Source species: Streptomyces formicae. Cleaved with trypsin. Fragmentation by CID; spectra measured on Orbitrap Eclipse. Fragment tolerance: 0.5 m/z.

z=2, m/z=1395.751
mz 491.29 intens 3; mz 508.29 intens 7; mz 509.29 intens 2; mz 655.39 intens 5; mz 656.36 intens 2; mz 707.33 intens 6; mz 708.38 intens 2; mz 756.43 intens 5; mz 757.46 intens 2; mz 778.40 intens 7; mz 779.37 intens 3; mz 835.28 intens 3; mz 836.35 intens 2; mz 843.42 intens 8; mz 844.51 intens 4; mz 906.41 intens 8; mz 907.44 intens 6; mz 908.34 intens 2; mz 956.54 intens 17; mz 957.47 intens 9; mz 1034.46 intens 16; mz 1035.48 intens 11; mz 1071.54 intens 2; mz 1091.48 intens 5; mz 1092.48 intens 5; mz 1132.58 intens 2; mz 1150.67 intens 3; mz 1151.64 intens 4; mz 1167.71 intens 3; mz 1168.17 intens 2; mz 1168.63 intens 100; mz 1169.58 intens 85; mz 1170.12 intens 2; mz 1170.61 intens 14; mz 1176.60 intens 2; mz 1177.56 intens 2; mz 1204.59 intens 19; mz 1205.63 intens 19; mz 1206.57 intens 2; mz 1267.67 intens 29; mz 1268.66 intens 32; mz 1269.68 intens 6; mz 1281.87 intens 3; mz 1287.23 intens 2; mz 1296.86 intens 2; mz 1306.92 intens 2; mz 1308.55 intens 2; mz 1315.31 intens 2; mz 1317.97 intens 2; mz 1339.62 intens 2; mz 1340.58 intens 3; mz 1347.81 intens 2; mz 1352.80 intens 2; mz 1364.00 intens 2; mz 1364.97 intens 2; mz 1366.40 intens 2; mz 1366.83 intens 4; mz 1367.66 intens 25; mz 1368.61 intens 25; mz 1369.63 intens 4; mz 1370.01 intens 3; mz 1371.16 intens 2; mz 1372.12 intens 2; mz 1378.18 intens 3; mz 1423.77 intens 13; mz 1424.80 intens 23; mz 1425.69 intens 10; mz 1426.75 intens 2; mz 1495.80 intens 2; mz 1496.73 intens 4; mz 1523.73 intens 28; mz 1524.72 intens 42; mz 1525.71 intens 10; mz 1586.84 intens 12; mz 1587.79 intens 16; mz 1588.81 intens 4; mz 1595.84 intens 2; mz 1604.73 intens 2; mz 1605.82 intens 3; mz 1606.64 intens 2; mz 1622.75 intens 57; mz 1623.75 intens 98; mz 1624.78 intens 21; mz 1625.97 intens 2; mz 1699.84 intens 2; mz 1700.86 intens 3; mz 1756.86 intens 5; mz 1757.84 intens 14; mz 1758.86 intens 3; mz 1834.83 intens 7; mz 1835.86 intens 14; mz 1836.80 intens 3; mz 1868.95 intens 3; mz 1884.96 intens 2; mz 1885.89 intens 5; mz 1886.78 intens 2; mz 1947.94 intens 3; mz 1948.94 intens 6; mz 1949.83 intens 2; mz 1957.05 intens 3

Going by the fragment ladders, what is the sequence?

The neutral mass of the precursor (m/z 1395.751, 2+) is 2789.487 Da.

y series, reading in from the C-terminus, initial value water plus a proton (19.018):
y2 508.29: +489.27 = a gap consistent with G + K(+304.21)
y3 655.39: +147.10 = F
y4 756.43: +101.04 = T
y5 843.42: +86.99 = S
y6 956.54: +113.12 = L/I
y7 1071.54: +115.00 = D
y8 1168.63: +97.09 = P
y9 1267.67: +99.04 = V
y10 1366.83: +99.16 = V
y11 1423.77: +56.94 = G
y12 1586.84: +163.07 = Y
y13 1699.84: +113.00 = L/I
y14 1756.86: +57.02 = G
y15 1884.96: +128.10 = Q
How far from the last y ion to MH+? 905.53 = residues left unassigned

The b-ion series, read from the N-terminus, with a start of 1.007 (one proton):
b(n) 707.33: +706.32 = residues left unassigned
b(n) 778.40: +71.07 = A
b(n) 835.28: +56.88 = G
b(n) 906.41: +71.13 = A
b(n) 1034.46: +128.05 = Q
b(n) 1091.48: +57.02 = G
b(n) 1204.59: +113.11 = L/I
b(n) 1367.66: +163.07 = Y
b(n) 1424.80: +57.14 = G
b(n) 1523.73: +98.93 = V
b(n) 1622.75: +99.02 = V
b(n) 1834.83: +212.08 = a gap consistent with D + P, or L/I + V
b(n) 1947.94: +113.11 = L/I

So far the sequence reads [706.32]AGAQGLYGVVPDLSTF[489.27], with masses in place of the unread parts. Read L as L or I.

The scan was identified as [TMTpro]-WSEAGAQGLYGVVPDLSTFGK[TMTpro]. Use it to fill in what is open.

706.32: [TMTpro]-WSE, 706.361 by calculation
489.27: GK[TMTpro], 489.324 by calculation
Its calculated mass is 2789.489 Da, and the precursor gives 2789.487.

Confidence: 0.99
Peak annotations:
mz,ion
1168.63,y8+
1169.58,y8+ isotope
1622.75,b13+
1267.67,y9+
1523.73,b12+
1368.61,b10+ isotope
1367.66,b10+
1424.80,b11+
1204.59,b9+
956.54,y6+
1034.46,b7+
1423.77,y11+
1586.84,y12+
1035.48,b7+ isotope
1425.69,b11+ isotope
957.47,y6+ isotope
906.41,b6+
843.42,y5+
1834.83,b15+
778.40,b4+
508.29,y2+
707.33,b3+
907.44,b6+ isotope
1091.48,b8+
655.39,y3+
756.43,y4+
1756.86,y14+
1366.83,y10+
844.51,y5+ isotope
1151.64,y8-NH3+
1605.82,b13-NH3+
1947.94,b16+
779.37,b4+ isotope
835.28,b5+
1071.54,y7+
1884.96,y15+
1176.60,a9+
1699.84,y13+
1495.80,a12+
1606.64,b13-NH3+ isotope
708.38,b3+ isotope
757.46,y4+ isotope
656.36,y3+ isotope
509.29,y2+ isotope